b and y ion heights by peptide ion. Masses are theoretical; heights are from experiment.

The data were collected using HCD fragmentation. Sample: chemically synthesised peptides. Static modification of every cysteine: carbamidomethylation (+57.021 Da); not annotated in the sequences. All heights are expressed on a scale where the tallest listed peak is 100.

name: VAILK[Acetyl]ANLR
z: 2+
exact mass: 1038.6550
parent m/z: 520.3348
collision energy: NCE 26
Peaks
171.113 = 37 b2
175.119 = 5 y1
284.197 = 44 b3
288.203 = 3 y2
322.198 = 5 y5 2+
378.740 = 30 y6 2+
397.281 = 14 b4
402.246 = 12 y3
435.282 = 70 y7 2+
470.801 = 10 y8 2+
473.283 = 53 y4
567.386 = 7 b5
638.424 = 2 b6
643.389 = 92 y5
752.466 = 1 b7
756.473 = 100 y6
865.551 = 2 b8
869.557 = 50 y7
940.594 = 15 y8

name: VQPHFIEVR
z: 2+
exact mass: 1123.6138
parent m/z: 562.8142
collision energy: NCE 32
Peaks
175.119 = 7 y1
228.134 = 31 b2
274.187 = 25 y2
400.724 = 42 y6 2+
403.230 = 4 y3
449.251 = 96 y7 2+
462.246 = 1 b4
516.314 = 12 y4
609.314 = 1 b5
663.382 = 44 y5
800.441 = 13 y6
851.441 = 1 b7
897.494 = 100 y7

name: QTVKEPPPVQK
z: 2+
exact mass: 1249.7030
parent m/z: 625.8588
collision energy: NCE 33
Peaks
147.113 = 21 y1
230.114 = 12 b2
275.171 = 15 y2
461.771 = 4 y8 2+
471.293 = 6 y4
568.345 = 17 y5
586.320 = 10 b5
665.398 = 100 y6
794.441 = 11 y7
922.536 = 12 y8
976.546 = 8 b9
1021.604 = 8 y9